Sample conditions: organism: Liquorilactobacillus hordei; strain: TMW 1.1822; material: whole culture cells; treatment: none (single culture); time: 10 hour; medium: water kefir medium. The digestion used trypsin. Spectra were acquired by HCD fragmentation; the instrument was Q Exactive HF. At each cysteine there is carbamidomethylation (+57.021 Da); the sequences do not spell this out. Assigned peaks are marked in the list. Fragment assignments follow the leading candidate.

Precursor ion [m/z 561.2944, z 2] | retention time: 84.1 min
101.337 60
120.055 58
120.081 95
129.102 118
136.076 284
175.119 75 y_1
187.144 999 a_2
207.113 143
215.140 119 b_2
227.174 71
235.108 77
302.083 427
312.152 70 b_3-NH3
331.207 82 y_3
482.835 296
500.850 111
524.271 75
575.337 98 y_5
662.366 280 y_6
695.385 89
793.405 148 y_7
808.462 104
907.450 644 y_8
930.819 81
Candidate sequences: {"TLNMSMLGVR": "99%"}
Elemental formula: C46H84N14O14S2
Calculated mass: 1120.5733 Da
Bond coverage: 6 of 9
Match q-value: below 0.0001
Precursor neutral mass: 1120.574 Da
Residues whose order the peaks leave open: T1-L2, M6-L7, G8-V9